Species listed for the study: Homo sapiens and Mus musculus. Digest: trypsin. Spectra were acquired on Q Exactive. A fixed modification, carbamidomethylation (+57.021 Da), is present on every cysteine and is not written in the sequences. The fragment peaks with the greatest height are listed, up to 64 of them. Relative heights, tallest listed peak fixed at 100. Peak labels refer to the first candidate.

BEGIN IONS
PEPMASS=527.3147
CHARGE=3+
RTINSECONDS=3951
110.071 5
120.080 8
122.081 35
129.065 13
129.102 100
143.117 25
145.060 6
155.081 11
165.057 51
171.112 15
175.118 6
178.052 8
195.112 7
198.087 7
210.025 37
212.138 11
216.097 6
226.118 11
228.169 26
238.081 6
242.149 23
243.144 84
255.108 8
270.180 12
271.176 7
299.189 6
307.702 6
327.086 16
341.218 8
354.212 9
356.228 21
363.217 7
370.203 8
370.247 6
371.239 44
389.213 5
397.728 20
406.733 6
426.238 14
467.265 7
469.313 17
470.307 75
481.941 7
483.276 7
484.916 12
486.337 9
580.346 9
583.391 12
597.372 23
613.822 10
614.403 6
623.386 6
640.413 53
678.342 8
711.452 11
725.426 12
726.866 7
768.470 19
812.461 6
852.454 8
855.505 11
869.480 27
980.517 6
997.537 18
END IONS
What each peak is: {"175.118": "y1", "226.118": "b2", "354.212": "y3-17", "371.239": "y3", "470.307": "y4", "583.391": "y5"}
Proposed peptide: QPVLVTQ(+0.98)SAAIVPVR with an M+1 precursor
Confidence: about even
Could also be: QPVLVTQSAAIVPVR with an M+2 precursor - less likely